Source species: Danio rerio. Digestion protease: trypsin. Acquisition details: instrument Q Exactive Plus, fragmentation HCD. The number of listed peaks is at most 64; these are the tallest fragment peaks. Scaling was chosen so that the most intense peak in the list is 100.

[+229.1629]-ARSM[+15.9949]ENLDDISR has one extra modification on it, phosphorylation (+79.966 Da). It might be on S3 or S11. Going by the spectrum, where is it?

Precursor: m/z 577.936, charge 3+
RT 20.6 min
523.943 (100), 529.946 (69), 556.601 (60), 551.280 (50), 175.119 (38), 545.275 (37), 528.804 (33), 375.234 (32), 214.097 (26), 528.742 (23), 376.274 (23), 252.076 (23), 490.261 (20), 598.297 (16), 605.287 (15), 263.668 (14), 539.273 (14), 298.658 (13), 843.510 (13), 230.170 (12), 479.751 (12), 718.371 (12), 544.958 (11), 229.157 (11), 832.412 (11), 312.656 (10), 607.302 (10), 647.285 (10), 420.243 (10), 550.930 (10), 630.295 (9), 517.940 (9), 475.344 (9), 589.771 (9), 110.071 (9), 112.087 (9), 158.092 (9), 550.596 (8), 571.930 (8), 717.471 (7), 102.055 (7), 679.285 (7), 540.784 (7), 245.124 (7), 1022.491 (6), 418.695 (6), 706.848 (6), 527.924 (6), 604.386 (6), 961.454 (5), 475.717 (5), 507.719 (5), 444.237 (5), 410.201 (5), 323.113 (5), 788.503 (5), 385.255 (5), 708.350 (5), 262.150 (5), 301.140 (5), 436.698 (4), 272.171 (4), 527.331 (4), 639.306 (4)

It is on S3, making the peptide [+229.1629]-ARS[+79.9663]M[+15.9949]ENLDDISR. Looking at y3 at 375.234, y4 at 490.261 and y5 at 605.287, the match is with S3, not with S11.

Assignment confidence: near certain
Fragment matches: 556.60 -> p-CH4SO^3+ | 175.12 -> y1 | 545.28 -> p-H3PO4^3+ | 375.23 -> y3 | 490.26 -> y4 | 605.29 -> y5 | 263.67 -> b3-H3PO4^2+ | 230.17 -> tag ion | 718.37 -> y6 | 229.16 -> b2^2+ | 832.41 -> y7 | 312.66 -> b3^2+ | 630.30 -> b9-H3PO4^2+ | 112.09 -> R-NH3 immonium | 158.09 -> y1-NH3 | 571.93 -> p-H2O^3+ | 102.06 -> E immonium | 679.29 -> b9^2+ | 245.12 -> y2-NH3 | 961.45 -> y8 | 507.72 -> b6^2+ | 262.15 -> y2